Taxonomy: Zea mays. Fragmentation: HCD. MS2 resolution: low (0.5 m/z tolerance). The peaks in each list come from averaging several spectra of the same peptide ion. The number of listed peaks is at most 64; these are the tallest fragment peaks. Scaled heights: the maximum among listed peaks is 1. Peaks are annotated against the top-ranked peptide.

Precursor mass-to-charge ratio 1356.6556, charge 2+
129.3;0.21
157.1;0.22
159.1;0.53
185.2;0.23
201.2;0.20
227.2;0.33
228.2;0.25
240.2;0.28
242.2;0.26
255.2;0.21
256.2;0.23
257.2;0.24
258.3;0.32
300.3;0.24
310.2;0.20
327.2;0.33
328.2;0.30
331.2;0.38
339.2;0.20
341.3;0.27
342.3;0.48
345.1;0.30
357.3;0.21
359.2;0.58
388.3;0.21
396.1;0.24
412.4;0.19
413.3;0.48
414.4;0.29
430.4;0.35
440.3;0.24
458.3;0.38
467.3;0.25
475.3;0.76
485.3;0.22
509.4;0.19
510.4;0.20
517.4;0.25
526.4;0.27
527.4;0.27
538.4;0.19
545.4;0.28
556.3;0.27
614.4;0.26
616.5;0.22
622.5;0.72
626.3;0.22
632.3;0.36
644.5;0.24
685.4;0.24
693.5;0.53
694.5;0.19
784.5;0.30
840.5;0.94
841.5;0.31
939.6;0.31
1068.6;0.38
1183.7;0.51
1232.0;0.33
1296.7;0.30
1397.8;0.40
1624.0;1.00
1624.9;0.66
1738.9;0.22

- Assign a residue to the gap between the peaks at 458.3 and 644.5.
  It works out to 186.2, which fits tryptophan (W) (residue mass 186.1).

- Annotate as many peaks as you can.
  y1-H2O: 129.3
y2-H2O: 257.2
b4-H2O: 327.2
b4: 345.1
y3: 388.3
a5: 430.4
b5-H2O: 440.3
b5: 458.3
y4: 475.3
a6: 616.5
y5: 622.5
b6-H2O: 626.3
b6: 644.5
y6: 693.5
y6 isotope: 694.5
b8-H2O: 784.5
y7: 840.5
y7 isotope: 841.5
y8: 939.6
y9: 1068.6
y10: 1183.7
y11: 1296.7
y12: 1397.8
y14: 1624.0
y14 isotope: 1624.9
y15: 1738.9

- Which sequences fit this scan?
  VSTGIWSAGDDPETLDEVFAFSLQK, probability 0.99

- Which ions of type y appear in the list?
  y3, y4, y5, y6, y7, y8, y9, y10, y11, y12, y14 and y15.

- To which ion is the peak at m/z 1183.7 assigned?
  m/z 1183.7 is labelled y10, which refers to the last 10 residues (DEVFAFSLQK), charge 1+.

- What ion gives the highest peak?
  The signal at m/z 1624.0 corresponds to y14, namely the last 14 residues (PETLDEVFAFSLQK), charge 1+.